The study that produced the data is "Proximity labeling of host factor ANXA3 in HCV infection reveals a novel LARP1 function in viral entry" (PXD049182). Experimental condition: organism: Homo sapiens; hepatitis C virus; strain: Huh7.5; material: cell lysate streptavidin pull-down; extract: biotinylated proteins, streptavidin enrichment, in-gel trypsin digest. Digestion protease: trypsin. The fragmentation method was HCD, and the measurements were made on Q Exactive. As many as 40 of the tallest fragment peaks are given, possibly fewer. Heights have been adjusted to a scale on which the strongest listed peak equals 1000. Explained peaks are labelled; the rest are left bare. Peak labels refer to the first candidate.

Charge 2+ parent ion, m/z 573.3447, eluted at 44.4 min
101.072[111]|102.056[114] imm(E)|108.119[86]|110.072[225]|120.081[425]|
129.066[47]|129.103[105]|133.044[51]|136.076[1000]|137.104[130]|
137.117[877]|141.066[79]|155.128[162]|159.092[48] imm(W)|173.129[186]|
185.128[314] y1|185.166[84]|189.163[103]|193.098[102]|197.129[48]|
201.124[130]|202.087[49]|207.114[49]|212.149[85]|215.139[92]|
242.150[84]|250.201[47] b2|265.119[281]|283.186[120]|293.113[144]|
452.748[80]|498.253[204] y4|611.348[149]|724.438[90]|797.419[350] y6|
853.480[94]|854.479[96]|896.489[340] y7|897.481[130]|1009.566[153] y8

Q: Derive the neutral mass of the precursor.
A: Subtract 1.00728 from the m/z and multiply the result by 2: 1144.675 Da.

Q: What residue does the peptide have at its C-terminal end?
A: That is arginine (R).

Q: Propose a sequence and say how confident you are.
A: K[+8.0142]LVWIPSER[+10.0083]
Match probability: 99%
Alternative assignments: none in contention